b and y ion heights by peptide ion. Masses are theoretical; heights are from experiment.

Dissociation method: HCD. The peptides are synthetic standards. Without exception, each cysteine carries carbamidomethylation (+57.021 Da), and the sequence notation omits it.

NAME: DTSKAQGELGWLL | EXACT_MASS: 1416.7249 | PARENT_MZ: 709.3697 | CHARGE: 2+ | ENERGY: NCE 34
Product m/z | Relative | annotation
----- | ----- | -----
132.102 | 16 | y1
217.082 | 13 | b2
245.186 | 100 | y2
409.188 | 5 | b8++
431.265 | 5 | y3
432.209 | 10 | b4
465.730 | 5 | b9++
494.241 | 6 | b10++
503.246 | 20 | b5
587.280 | 13 | b11++
631.305 | 23 | b6
643.822 | 4 | b12++
688.326 | 9 | b7
817.369 | 33 | b8
930.453 | 21 | b9
987.474 | 83 | b10
1173.553 | 27 | b11

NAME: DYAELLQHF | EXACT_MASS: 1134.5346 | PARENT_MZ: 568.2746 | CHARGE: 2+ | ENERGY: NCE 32
Product m/z | Relative | annotation
----- | ----- | -----
166.086 | 11 | y1
279.098 | 80 | b2
303.145 | 100 | y2
350.135 | 40 | b3
431.204 | 17 | y3
479.177 | 12 | b4
544.288 | 29 | y4
657.372 | 44 | y5
786.414 | 39 | y6
857.452 | 70 | y7

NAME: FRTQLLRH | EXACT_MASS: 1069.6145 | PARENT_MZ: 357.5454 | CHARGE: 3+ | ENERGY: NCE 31
Product m/z | Relative | annotation
----- | ----- | -----
152.592 | 1 | b2++
156.077 | 52 | y1
156.593 | 1 | y2++
213.135 | 10 | y3++
267.145 | 5 | b4++
269.677 | 5 | y4++
304.177 | 26 | b2
312.178 | 45 | y2
384.230 | 2 | y6++
405.224 | 18 | b3
425.262 | 100 | y3
458.280 | 9 | b7++
462.280 | 17 | y7++
533.283 | 56 | b4
538.346 | 31 | y4
646.367 | 10 | b5
666.405 | 2 | y5
759.451 | 4 | b6

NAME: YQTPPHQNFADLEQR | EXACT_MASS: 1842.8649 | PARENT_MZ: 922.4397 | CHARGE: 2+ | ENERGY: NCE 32
Product m/z | Relative | annotation
----- | ----- | -----
175.119 | 5 | y1
292.129 | 14 | b2
303.178 | 11 | y2
393.177 | 4 | b3
432.220 | 2 | y3
545.304 | 17 | y4
629.302 | 21 | y10++
660.331 | 3 | y5
677.829 | 14 | y11++
724.341 | 1 | b6
726.355 | 100 | y12++
731.368 | 4 | y6
776.879 | 11 | y13++
852.400 | 1 | b7
878.437 | 5 | y7
992.480 | 14 | y8
1120.538 | 11 | y9
1257.597 | 8 | y10
1299.575 | 2 | b11
1354.650 | 21 | y11
1451.703 | 17 | y12
1541.702 | 1 | b13
1552.750 | 4 | y13

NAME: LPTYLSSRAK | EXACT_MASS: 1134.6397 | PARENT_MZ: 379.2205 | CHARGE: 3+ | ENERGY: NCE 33
Product m/z | Relative | annotation
----- | ----- | -----
147.113 | 6 | y1
211.144 | 4 | b2
218.150 | 3 | y2
274.661 | 2 | y5++
312.192 | 2 | b3
331.203 | 6 | y6++
374.251 | 2 | y3
412.735 | 10 | y7++
461.283 | 18 | y4
463.259 | 11 | y8++
475.255 | 3 | b4
511.785 | 5 | y9++
548.315 | 100 | y5
661.399 | 92 | y6
824.462 | 52 | y7
925.510 | 35 | y8